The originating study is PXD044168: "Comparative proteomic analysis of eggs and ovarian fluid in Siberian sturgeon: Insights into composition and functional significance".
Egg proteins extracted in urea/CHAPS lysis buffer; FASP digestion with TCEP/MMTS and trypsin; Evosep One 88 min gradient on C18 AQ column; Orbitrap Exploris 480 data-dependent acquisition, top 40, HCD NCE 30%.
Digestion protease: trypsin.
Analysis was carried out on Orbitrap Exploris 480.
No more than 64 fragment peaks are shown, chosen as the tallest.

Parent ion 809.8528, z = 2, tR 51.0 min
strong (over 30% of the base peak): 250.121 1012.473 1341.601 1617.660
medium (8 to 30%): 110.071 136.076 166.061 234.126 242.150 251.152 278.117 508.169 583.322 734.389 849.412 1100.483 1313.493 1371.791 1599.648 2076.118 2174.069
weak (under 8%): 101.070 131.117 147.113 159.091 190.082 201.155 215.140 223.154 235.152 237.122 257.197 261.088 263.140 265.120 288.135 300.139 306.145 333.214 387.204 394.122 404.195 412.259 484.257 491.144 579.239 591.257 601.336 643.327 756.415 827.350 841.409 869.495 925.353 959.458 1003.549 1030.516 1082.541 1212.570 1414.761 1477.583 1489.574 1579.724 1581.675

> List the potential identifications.
NYDDVYDSWQSVK [99%]

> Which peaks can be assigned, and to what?
m/z 101.070: Q immonium
m/z 136.076: Y immonium
m/z 147.113: y1+
m/z 159.091: W immonium
m/z 250.121: a2+
m/z 261.088: b2-NH3+
m/z 278.117: b2+
m/z 333.214: y3+
m/z 491.144: b4-NH3+
m/z 508.169: b4+
m/z 734.389: y6+
m/z 849.412: y7+
m/z 1012.473: y8+
m/z 1341.601: y11+

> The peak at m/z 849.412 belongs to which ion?
That's y7+ at m/z 849.412, in other words the last 7 residues (DSWQSVK), charge 1+.